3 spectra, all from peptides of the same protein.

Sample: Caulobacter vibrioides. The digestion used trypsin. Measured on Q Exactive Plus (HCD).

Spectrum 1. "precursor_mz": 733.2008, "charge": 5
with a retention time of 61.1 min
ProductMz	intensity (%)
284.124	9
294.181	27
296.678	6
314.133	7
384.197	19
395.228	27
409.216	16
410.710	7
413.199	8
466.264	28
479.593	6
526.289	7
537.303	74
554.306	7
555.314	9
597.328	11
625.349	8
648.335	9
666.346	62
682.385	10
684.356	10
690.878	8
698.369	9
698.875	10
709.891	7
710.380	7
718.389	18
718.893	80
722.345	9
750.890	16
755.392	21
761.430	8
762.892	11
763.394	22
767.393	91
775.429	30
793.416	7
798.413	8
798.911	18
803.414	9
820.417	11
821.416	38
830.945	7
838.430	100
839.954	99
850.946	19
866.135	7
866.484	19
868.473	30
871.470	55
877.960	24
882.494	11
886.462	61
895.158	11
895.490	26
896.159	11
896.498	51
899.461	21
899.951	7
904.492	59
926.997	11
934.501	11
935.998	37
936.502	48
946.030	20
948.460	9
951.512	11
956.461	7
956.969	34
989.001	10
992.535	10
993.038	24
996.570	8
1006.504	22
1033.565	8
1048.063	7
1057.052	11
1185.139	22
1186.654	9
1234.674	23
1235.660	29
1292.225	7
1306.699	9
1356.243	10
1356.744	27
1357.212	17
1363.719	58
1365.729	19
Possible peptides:
- DKPTLEALKPTGQGLELVAVTHPTDVIATEAATFK, probability 99%
Explained peaks:
294.181,y2
314.133,int(PTD)
384.197,y7^2+
395.228,y3
409.216,int(AVTH)
410.710,y8-18^2+
413.199,int(PTDV)
466.264,y4
479.593,b14^3+
526.289,int(PTDVI)
537.303,y5
555.314,b5
597.328,int(PTDVIA)
648.335,y6-18
666.346,y6
684.356,b6
709.891,b14-18^2+
710.380,b14-17^2+
718.893,b14^2+
750.890,y14^2+
755.392,b7
767.393,y7
775.429,b15^2+
820.417,y8-18
830.945,b16-18^2+
838.430,y8
839.954,b16^2+
850.946,y16^2+
868.473,b8
871.470,b25^3+
877.960,y17-17^2+
886.462,y17^2+
896.498,b17^2+
904.492,b26^3+
926.997,y18-18^2+
935.998,y18^2+
936.502,y18^2+ iso1
946.030,b18^2+
951.512,y9
992.535,y19^2+
996.570,b9
1033.565,y10-17
1048.063,y20-18^2+
1057.052,y20^2+
1306.699,b25^2+
1356.243,b26^2+
1356.744,b26^2+ iso1
1363.719,y13

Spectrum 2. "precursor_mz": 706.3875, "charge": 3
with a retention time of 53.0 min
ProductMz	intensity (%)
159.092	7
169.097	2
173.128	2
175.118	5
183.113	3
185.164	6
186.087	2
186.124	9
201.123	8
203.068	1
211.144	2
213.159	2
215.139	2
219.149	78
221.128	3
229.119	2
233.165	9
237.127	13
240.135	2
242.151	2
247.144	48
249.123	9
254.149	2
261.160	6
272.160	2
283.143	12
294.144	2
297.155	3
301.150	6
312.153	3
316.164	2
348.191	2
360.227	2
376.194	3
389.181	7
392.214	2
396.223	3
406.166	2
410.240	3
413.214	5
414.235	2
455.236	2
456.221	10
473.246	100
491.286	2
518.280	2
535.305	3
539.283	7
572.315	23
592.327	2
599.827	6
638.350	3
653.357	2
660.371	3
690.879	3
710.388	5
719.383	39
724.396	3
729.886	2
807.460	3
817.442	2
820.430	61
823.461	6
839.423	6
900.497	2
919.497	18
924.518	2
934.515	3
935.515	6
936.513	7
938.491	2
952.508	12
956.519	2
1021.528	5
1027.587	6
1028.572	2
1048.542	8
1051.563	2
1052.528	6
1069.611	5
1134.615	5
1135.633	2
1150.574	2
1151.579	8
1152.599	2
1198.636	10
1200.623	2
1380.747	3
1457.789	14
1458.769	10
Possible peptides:
- FVIDGKPAAGLEVTFVPGGSR, probability 99%
Explained peaks:
169.097,int(PA)
173.128,int(VT-28)
175.118,y1
183.113,int(VT-18)
185.164,int(VI-28)
186.124,int(GK)
201.123,int(VT)
213.159,int(VI)
219.149,a2
221.128,int(TF-28)
229.119,int(ID)
237.127,y5^2+
240.135,int(PAA)
242.151,int(AGL)
247.144,b2
249.123,int(TF)
254.149,int(VPG)
297.155,int(PAAG)
301.150,int(DGK)
348.191,int(VTF)
360.227,b3
376.194,y4
410.240,int(PAAGL)
414.235,int(IDGK)
455.236,y5-18
456.221,y5-17
473.246,y5
535.305,b11^2+
539.283,int(PAAGLE)
572.315,y6
599.827,b12^2+
660.371,b6
690.879,b14-18^2+
719.383,y7
820.430,y8
919.497,y9
956.519,b10
1048.542,y10
1069.611,b11
1198.636,b12
1380.747,b14-18

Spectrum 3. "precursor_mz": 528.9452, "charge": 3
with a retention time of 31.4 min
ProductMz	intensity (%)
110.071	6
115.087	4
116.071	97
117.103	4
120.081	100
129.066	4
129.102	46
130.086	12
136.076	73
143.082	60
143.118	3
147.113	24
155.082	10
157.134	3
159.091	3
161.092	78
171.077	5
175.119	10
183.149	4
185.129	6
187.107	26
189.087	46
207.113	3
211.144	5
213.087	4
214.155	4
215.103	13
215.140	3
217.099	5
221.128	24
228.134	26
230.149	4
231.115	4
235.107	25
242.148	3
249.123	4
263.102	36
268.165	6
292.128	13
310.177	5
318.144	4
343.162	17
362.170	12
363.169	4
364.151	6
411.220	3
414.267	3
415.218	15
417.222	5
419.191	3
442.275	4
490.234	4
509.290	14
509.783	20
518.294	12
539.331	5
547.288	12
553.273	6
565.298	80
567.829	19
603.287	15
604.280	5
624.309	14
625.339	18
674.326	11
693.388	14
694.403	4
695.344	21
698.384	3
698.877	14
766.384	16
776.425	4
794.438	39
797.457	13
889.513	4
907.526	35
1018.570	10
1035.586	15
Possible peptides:
- STFDVQLTKPGTYK, probability 99%
Explained peaks:
120.081,immonium F
129.102,y1-18
130.086,y1-17
136.076,immonium Y
147.113,y1
155.082,int(PG)
161.092,a2
171.077,b2-18
187.107,int(DV-28)
189.087,b2
214.155,int(QL-28)
215.103,int(DV)
215.140,int(LT)
221.128,int(TF-28)
228.134,int(VQ)
230.149,int(TK)
235.107,int(FD-28)
242.148,int(QL)
249.123,int(TF)
263.102,int(FD)
310.177,y2
318.144,b3-18
343.162,int(DVQ)
362.170,int(FDV)
364.151,int(TFD)
411.220,y3
419.191,int(PGTY)
509.290,y9-18^2+
509.783,y9-17^2+
518.294,y9^2+
547.288,y5-18
565.298,y5
567.829,y10^2+
625.339,y11^2+
693.388,y6
698.877,y12^2+
776.425,y7-18
794.438,y7
889.513,y8-18
907.526,y8
1035.586,y9

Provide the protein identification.
DUF4198 domain-containing protein (CCNA_03157, A0A0H3CE32).

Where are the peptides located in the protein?
STFDVQLTKPGTYK (93-106), DKPTLEALKPTGQGLELVAVTHPTDVIATEAATFK (161-195), FVIDGKPAAGLEVTFVPGGSR (196-216).

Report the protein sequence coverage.
Of 294 residues, they cover 70 (24%).